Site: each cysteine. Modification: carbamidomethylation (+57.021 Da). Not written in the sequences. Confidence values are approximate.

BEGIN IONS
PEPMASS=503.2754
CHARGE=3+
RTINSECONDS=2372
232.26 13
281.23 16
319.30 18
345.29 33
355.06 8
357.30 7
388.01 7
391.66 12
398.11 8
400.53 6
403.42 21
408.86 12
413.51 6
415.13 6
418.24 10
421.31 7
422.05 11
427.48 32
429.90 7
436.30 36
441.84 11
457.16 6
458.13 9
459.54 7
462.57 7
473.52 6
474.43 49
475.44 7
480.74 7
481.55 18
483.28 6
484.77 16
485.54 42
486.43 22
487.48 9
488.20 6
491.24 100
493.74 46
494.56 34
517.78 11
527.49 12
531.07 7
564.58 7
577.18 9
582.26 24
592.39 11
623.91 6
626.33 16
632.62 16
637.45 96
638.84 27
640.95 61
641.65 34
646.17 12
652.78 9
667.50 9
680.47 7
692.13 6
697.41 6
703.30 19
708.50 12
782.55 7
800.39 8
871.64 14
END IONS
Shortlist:
#1 KLDLGVSSAYEIGR (confidence 0.99)
Formula: C66H110N18O22
Calculated mass: 1506.8042 Da
Peak identities: 491.24: y9^2+, 637.45: y5, 474.43: y4, 436.30: b9^2+, 345.29: y3, 427.48: b9-H2O^2+, 638.84: b12^2+, 582.26: b11^2+, 319.30: y5^2+, 871.64: b9, 232.26: y2, 708.50: y6, 527.49: b5, 441.84: y8^2+, 517.78: b10^2+, 667.50: b13^2+, 475.44: y4 isotope, 782.55: b8-H2O

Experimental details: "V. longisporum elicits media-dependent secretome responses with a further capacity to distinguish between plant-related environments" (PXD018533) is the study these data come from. The material is from Verticillium longisporum. The proteins were cleaved with trypsin. MS instrument: LTQ Orbitrap Velos | fragmentation: CID. Fragment tolerance: 0.5 m/z.